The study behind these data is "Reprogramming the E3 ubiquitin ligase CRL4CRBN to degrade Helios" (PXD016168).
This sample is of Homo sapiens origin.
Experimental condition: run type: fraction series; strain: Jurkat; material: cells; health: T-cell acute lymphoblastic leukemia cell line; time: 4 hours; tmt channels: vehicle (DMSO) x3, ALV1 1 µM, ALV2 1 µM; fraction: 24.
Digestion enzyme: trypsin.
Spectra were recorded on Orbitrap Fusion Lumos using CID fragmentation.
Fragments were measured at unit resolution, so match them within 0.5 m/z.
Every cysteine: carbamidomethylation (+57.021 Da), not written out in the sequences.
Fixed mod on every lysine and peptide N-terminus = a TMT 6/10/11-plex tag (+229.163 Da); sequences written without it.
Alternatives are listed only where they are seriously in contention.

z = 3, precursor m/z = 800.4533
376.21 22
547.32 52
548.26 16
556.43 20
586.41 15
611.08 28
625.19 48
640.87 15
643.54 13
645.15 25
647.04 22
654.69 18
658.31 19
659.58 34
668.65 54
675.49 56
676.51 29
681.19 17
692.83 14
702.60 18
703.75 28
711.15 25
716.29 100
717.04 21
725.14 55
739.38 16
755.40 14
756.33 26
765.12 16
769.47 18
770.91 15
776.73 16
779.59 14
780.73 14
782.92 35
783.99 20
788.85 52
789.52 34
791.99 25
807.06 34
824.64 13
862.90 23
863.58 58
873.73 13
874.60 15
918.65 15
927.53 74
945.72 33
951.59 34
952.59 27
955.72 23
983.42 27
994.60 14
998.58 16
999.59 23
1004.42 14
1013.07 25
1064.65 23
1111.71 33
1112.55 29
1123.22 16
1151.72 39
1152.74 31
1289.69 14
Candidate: NLEGLQNLHSLYLQGNK
Est. probability: 99%
Calculated mass: 2398.3374 Da
Mass error: +0.3 ppm
Matched intensity: 40%
Source protein: Leucine-rich repeat-containing protein 46 (LRRC46, Q96FV0)
Residues: 61-77
Species: Homo sapiens
Peak annotations:
m/z 376.21: y(1)
m/z 547.32: y(3)
m/z 548.26: y(3) isotope
m/z 556.43: b(8)++
m/z 586.41: b(3)
m/z 625.19: b(9)++
m/z 643.54: b(4)
m/z 645.15: y(9)++
m/z 659.58: b(10)-H2O++
m/z 668.65: b(10)++
m/z 675.49: y(4)
m/z 676.51: y(4) isotope
m/z 725.14: b(11)++
m/z 862.90: b(13)++
m/z 951.59: y(6)
m/z 955.72: b(15)++
m/z 998.58: b(7)
m/z 1064.65: y(7)
m/z 1111.71: b(8)
m/z 1112.55: b(8) isotope
m/z 1151.72: y(8)
m/z 1152.74: y(8) isotope